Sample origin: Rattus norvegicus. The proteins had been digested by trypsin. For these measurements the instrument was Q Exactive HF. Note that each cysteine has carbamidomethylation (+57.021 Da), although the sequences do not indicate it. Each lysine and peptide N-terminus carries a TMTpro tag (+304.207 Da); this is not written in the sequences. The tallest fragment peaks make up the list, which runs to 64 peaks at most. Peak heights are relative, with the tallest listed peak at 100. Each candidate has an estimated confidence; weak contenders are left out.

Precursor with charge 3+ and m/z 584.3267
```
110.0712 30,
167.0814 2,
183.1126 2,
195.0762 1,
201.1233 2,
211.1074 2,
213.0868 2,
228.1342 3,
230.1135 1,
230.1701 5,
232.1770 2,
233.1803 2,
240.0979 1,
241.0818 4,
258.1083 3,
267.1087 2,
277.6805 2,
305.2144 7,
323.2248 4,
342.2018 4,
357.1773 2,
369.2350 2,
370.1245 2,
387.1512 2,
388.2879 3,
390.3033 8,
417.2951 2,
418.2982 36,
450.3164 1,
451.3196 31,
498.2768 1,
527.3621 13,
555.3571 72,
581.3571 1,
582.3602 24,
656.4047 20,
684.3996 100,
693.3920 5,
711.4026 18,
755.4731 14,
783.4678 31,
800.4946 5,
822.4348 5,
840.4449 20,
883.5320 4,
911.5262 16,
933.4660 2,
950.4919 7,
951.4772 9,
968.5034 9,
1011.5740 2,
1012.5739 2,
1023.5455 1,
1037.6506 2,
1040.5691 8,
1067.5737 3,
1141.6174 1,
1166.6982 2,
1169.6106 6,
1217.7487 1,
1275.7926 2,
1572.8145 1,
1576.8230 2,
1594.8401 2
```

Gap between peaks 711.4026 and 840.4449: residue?
The match is glutamate (E): gap 129.0423, residue mass 129.0426.

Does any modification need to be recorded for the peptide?
No, none.

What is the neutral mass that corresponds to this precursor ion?
By the relation M = (m/z − 1.00728) × 3, M is 1749.958 Da.

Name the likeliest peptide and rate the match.
* IHEVQEEMK (99%)

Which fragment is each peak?
684.3996	b3+
555.3571	b2+
418.2982	b1+
783.4678	b4+
451.3196	y1+
110.0712	Imm-H
582.3602	y2+
656.4047	a3+
840.4449	y4+
711.4026	y3+
911.5262	b5+
755.4731	a4+
527.3621	a2+
968.5034	y5+
951.4772	y5-NH3+
1040.5691	b6+
390.3033	a1+
305.2144	cleaved tag
950.4919	y5-H2O+
1169.6106	b7+
822.4348	y4-H2O+
693.3920	y3-H2O+
883.5320	a5+
1067.5737	y6+
258.1083	int(QE)
228.1342	int(VQ)
267.1087	int(HE)
387.1512	int(QEE)
1012.5739	a6+
357.1773	int(EVQ)
240.0979	int(QE-H2O)
230.1135	int(QE-CO)
1141.6174	a7+
1023.5455	b6-NH3+